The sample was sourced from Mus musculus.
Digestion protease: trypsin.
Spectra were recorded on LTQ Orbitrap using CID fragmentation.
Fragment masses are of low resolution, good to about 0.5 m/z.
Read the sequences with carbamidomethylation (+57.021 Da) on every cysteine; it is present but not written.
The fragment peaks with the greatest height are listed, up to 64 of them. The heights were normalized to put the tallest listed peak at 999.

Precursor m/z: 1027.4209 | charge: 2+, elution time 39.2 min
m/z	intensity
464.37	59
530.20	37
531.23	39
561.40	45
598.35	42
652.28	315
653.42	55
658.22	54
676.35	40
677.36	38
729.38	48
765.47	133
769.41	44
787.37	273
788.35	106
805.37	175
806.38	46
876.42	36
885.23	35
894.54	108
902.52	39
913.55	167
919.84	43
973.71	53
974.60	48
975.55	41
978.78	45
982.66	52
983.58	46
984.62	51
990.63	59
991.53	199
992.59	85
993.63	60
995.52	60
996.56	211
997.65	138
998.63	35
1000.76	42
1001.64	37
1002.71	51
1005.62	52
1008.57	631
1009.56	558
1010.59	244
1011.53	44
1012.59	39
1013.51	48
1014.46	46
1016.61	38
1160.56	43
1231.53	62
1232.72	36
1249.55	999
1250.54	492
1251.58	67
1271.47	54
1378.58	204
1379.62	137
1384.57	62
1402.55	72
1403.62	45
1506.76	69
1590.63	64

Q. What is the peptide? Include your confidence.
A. ESESDQEPEEEIGMTSEK
Conf.: high

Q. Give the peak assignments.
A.
  1249.55 y11
  1250.54 y11 13C
  652.28 y6
  787.37 b7-H2O
  1378.58 y12
  805.37 b7
  1379.62 y12 13C
  765.47 y7
  894.54 y8
  1402.55 b12
  1506.76 y13
  1590.63 b14
  1231.53 y11-H2O
  1384.57 b12-H2O
  464.37 y4
  653.42 y6 13C
  1271.47 b11-H2O
  658.22 b6-H2O
  1013.51 b9-H2O
  806.38 b7 13C
  1403.62 b12 13C
  1160.56 b10
  676.35 b6
  530.20 b5-H2O
  876.42 y8-H2O
  1232.72 y11-H2O 13C
  885.23 b8-NH3

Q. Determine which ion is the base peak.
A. At m/z 1249.55: y11, corresponding to the last 11 residues (PEEEIGMTSEK), charge 1+.

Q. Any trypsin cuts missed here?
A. Missed cleavages: none.